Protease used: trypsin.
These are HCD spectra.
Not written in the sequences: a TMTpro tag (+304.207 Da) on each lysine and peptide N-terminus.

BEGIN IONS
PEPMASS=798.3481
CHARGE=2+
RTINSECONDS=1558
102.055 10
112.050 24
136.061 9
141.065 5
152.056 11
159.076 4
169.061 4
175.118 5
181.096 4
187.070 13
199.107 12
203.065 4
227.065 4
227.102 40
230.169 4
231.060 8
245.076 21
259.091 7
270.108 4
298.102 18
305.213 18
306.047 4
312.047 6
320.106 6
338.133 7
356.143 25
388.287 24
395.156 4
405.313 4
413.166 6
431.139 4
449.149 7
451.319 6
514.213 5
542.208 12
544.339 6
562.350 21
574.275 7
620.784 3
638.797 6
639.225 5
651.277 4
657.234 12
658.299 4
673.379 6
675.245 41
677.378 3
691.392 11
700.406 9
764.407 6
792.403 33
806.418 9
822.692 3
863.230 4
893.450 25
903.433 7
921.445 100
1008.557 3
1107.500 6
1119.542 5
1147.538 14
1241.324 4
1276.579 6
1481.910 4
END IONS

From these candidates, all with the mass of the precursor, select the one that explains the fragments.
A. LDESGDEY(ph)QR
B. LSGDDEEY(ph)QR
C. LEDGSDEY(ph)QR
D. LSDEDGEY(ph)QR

LSGDDEEY(ph)QR, choice B.

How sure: 95%
Ions assigned:
175.12,y_1
675.25,y_4
562.35,b_3
677.38,b_4
792.40,b_5
921.45,b_6
657.23,y_4-H2O
544.34,b_3-H2O
903.43,b_6-H2O
764.41,a_5
893.45,a_6
102.06,imm(E)
305.21,intact tag